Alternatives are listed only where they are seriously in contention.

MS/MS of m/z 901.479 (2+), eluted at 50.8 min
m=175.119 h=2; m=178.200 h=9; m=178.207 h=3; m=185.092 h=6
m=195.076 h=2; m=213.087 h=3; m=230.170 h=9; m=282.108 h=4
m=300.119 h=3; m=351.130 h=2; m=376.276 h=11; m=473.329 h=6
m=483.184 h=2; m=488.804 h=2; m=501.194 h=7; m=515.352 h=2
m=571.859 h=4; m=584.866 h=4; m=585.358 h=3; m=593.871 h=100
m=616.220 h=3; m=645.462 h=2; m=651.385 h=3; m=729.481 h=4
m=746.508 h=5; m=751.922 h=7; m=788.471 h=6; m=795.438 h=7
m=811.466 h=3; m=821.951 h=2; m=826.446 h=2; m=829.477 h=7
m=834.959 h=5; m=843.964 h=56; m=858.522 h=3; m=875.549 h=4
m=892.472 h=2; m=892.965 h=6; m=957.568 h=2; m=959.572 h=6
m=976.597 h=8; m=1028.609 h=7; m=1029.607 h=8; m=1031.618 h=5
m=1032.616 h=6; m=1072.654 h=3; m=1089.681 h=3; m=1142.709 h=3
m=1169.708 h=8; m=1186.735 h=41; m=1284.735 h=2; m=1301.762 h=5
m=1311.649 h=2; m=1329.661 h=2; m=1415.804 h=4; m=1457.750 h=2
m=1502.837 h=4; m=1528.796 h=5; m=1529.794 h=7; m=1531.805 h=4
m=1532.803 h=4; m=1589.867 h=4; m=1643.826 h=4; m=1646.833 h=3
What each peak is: [(376.28, "y1 +K(tmt)"), (645.46, "y3 +IR"), (746.51, "y4 +T"), (875.55, "y5 +E"), (976.60, "y6 +T"), (1089.68, "y7 +L"), (1186.74, "y8 +P"), (593.87, "y8^2"), (1301.76, "y9 +D"), (651.39, "y9^2"), (1415.80, "y10 +N"), (1502.84, "y11 +S"), (751.92, "y11^2"), (1589.87, "y12 +S"), (795.44, "y12^2"), (843.96, "y13^2 +P"), (213.09, "b2 +DP"), (300.12, "b3 +S"), (501.19, "b5 +SN"), (616.22, "b6 +D"), (515.35, "y2-NH3"), (729.48, "y4-NH3"), (858.52, "y5-NH3"), (959.57, "y6-NH3"), (1072.65, "y7-NH3"), (1169.71, "y8-NH3"), (584.87, "y8-H2O^2"), (585.36, "y8-NH3^2"), (1284.74, "y9-NH3"), (834.96, "y13-H2O^2"), (195.08, "b2-H2O"), (282.11, "b3-H2O"), (483.18, "b5-H2O"), (185.09, "a2"), (892.47, "p-H2O^2"), (892.97, "p-NH3^2"), (230.17, "whole tag")]
Top candidate: DPSSNDPLTETIRK(tmt) 99%
Mods: a TMT 6/10/11-plex tag on K14; Calculated monoisotopic mass: 1800.9420 Da; Bonds covered: 12 of 13; Organism: Mus musculus; Measured neutral mass: 1800.943 Da; Residues whose order the peaks leave open: I12-R13

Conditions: Species sampled: Mus musculus. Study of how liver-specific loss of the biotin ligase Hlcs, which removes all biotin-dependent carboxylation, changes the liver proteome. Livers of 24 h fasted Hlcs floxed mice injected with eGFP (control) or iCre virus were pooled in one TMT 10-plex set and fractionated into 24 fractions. Digestion enzyme: trypsin. The instrument in this experiment was Orbitrap Fusion Lumos; ions were fragmented by HCD.